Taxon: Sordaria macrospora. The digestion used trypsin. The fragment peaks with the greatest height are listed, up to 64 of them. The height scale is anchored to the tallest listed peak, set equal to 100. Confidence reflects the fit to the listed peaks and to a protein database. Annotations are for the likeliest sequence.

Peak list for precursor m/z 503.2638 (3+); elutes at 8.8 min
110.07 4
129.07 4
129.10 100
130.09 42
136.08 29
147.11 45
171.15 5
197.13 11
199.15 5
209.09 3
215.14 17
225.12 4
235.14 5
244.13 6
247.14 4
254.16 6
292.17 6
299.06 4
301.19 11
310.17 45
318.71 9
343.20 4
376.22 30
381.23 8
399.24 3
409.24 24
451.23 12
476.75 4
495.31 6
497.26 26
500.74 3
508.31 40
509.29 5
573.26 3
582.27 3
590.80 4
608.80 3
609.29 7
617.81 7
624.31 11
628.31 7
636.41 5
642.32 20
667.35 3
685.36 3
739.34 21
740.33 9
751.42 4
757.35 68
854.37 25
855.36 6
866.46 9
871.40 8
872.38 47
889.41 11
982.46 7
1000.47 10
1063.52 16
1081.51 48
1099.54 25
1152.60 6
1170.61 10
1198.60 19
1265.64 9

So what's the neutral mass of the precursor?
The calculation (m/z − 1.00728) × 3 returns 1506.770 Da.

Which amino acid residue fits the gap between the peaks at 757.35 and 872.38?
Taking the difference yields 115.03, in agreement with aspartate (D), residue mass 115.03.

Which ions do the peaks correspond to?
y1 +K 147.11, y2 +Y 310.17, y3 +V 409.24, y4 +V 508.31, y5 +K 636.41, y5 2+ 318.71, y6 2+ +D 376.22, y7 +D 866.46, y10 +RQD 1265.64, b3 +EIR 399.24, b5 +QD 642.32, b6 +D 757.35, b7 +D 872.38, b8 +K 1000.47, b8 2+ 500.74, b9 +V 1099.54, b10 +V 1198.60, y1-H2O 129.10, y1-NH3 130.09, y2-H2O 292.17, b2-H2O 225.12, b3-H2O 381.23, b5-H2O 624.31, b6-H2O 739.34, b7-H2O 854.37, b7-NH3 855.36, b8-H2O 982.46, b10-H2O 2+ 590.80, a2 215.14, a10 1170.61, prec-H2O 3+ 497.26, int(VV-CO) 171.15, int(VV) 199.15, int(DK) 244.13, int(DKV) 343.20, Imm-Y 136.08

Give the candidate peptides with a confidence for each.
1) EIRQDDDKVVYK - 99%

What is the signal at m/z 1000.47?
The identity of the m/z 1000.47 peak is b8: the first 8 residues (EIRQDDDK), charge 1+.

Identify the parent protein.
ADF-H domain-containing protein (SMACR_09273, A0A8S8ZI40), residues 44 to 55.